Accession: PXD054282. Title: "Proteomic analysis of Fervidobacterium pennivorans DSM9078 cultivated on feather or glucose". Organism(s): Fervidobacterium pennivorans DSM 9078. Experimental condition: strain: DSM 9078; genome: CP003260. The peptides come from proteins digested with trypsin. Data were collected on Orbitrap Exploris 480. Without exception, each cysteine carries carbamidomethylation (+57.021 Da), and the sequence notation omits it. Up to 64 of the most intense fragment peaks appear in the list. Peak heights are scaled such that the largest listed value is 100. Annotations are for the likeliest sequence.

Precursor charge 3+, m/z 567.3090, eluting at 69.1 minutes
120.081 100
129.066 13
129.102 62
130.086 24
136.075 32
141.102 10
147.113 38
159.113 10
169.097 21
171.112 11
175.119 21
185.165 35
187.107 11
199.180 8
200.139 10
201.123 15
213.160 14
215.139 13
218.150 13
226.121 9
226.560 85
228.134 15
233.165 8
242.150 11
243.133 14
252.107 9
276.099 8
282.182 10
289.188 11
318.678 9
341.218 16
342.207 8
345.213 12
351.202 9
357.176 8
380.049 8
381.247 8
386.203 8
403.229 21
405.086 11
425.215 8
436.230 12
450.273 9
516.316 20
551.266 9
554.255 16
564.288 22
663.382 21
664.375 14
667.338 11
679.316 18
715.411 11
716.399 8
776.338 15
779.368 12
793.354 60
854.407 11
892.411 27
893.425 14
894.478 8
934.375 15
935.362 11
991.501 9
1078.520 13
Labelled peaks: 175.119 (y1) | 436.230 (y3) | 564.288 (y4) | 679.316 (y5) | 793.354 (y6) | 991.501 (y8) | 1078.520 (y9) | 213.160 (b2) | 341.218 (b3) | 776.338 (y6-17) | 185.165 (a2) | 282.182 (internal PAL) | 120.081 (imm. F)
Interpretation: VIQPALSVVNDQNFR (prob. 99%)
PTMs: none; Chemical formula: C75H122N22O23; Calculated mass: 1698.9053 Da; Precursor mass error: -0.1 ppm; Matched intensity: 30%; Bond coverage: 9 of 14; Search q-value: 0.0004; Protein match: PDZ domain-containing protein (Ferpe_1159, H9UCL5); Protein positions: 90-104; Observed mass: 1698.905 Da